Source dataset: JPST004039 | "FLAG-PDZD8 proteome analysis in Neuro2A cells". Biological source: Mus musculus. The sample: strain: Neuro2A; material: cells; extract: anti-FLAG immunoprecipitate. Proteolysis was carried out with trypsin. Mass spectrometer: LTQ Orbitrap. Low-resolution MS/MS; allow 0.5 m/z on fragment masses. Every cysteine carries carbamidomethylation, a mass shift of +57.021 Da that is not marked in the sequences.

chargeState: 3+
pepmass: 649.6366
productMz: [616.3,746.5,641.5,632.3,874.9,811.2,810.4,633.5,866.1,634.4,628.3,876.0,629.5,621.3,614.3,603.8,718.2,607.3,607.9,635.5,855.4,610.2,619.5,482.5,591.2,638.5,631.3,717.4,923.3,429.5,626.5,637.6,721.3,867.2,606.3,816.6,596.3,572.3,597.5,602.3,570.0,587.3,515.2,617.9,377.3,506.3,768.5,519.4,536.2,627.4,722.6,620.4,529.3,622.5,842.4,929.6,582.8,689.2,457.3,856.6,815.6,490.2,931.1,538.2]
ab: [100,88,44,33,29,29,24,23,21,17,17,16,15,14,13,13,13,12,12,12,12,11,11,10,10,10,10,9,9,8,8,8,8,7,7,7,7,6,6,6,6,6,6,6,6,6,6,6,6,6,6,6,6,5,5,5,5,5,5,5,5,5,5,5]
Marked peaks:
377.3: y3 +TTR
721.3: y6 +SEK
482.5: y8^2+ +EI
607.3: y10^2+ +SY
717.4: y12^2+ +GY
810.4: y14^2+ +EG
874.9: y15^2+ +E
457.3: b4
616.3: y16^3+ or y5-H2O
Top candidate: TPEEGGYSYEISEKTTR
Estimated confidence: 99%
Mods: none
Formula: C83H127N21O33
Monoisotopic mass: 1945.8905 Da
Share of listed intensity explained: 24%
Cleavages seen: 8 of 16
From protein: Microtubule-associated protein 1B (Map1b, P14873)
Observed mass: 1945.888 Da
Order not fixed by the main ion series: T1-P2, G6-Y7, S8-Y9, E10-I11, S12-K14, T15-R17